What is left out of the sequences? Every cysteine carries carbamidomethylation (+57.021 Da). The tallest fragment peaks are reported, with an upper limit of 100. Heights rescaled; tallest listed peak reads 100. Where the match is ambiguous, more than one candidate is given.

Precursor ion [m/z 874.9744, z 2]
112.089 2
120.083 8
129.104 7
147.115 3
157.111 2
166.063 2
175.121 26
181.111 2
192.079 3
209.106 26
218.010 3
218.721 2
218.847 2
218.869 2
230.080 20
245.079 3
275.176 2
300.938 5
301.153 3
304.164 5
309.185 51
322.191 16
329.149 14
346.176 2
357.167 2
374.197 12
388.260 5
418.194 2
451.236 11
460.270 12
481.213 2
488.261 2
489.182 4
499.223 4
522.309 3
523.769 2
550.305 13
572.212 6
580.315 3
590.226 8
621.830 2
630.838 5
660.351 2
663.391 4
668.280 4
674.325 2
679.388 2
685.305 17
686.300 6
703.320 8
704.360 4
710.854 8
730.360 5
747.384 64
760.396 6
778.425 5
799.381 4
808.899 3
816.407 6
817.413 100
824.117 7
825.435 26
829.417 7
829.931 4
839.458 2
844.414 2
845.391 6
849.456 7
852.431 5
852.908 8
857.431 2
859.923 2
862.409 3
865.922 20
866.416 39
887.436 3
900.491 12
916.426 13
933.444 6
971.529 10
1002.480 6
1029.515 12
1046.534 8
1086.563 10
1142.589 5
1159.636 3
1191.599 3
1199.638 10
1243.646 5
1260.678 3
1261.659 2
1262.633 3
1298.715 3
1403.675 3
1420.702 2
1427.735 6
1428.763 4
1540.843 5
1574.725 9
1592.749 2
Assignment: AHIEVLDAPVSGGDLGAK (99%)
Modified residues: none
Molecular formula: C76H125N21O26
Calculated mass: 1747.9105 Da
Mass error: +13.6 ppm
Cleavages seen: 12 of 17
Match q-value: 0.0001
Protein: Oxidoreductase (CKN69_08000, A0A7Z8G4S7)
Location: 112-129
Observed mass: 1747.934 Da
Fragment matches: y1 at 147.115 | y3 at 275.176 | y4 at 388.260 | y8 at 704.360 | y10 at 900.491 | y11 at 971.529 | y12 at 1086.563 | y13 at 1199.638 | y14 at 1298.715 | y16 at 1540.843 | y17 2+ at 839.458 | b2 at 209.106 | b3 at 322.191 | b4 at 451.236 | b5 at 550.305 | b6 at 663.391 | b7 at 778.425 | b8 at 849.456 | y1-H2O at 129.104 | a2 at 181.111 | a5 at 522.309

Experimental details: Sample conditions: material: bacterial cells; medium: meat simulation medium; time: exponential growth phase. The protease used was trypsin. Fragment spectra were generated by HCD and measured on Q Exactive HF-X.